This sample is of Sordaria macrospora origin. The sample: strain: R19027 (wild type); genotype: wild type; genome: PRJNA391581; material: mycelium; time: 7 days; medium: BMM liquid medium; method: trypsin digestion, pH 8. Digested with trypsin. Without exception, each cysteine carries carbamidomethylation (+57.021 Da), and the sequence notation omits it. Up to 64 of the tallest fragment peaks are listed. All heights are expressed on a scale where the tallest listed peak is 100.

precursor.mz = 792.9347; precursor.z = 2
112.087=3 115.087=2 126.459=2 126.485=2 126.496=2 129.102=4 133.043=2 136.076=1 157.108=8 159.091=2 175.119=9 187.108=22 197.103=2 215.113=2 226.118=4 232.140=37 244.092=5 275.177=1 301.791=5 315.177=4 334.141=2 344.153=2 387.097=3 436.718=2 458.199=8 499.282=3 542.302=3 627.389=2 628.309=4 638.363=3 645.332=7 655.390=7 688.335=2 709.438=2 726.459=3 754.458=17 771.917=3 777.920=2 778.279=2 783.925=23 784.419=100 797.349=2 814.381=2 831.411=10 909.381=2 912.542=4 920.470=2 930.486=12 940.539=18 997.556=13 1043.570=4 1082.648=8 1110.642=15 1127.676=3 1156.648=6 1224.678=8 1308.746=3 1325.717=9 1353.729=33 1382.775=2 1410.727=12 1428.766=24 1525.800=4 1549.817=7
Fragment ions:
- 175.12: y1
- 232.14: y2
- 645.33: y6
- 831.41: y7
- 930.49: y8
- 1043.57: y9
- 1156.65: y10
- 1428.77: y13
- 542.30: b5
- 655.39: b6
- 754.46: b7
- 940.54: b8
- 997.56: b9
- 499.28: b9++
- 1110.64: b10
- 1224.68: b11
- 1353.73: b12
- 157.11: y1-H2O
- 215.11: y2-NH3
- 344.15: y3-NH3
- 458.20: y4-NH3
- 628.31: y6-NH3
- 814.38: y7-NH3
- 197.10: b2-NH3
- 638.36: b6-NH3
- 726.46: a7
- 912.54: a8
- 1082.65: a10
- 783.93: precursor-H2O++
- 784.42: precursor-NH3++
- 244.09: int NE
- 112.09: Imm-R-NH3
- 159.09: Imm-W
Proposed peptide: RGQSLIVWGINEGR
Est. probability: 99%
PTMs: none
Formula: C69H113N23O20
Precursor mass error: +1.0 ppm
Explained intensity: 77%
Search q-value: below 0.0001
Species: Sordaria macrospora
Neutral mass: 1583.855 Da
Order not shown by the fragments: G2-S4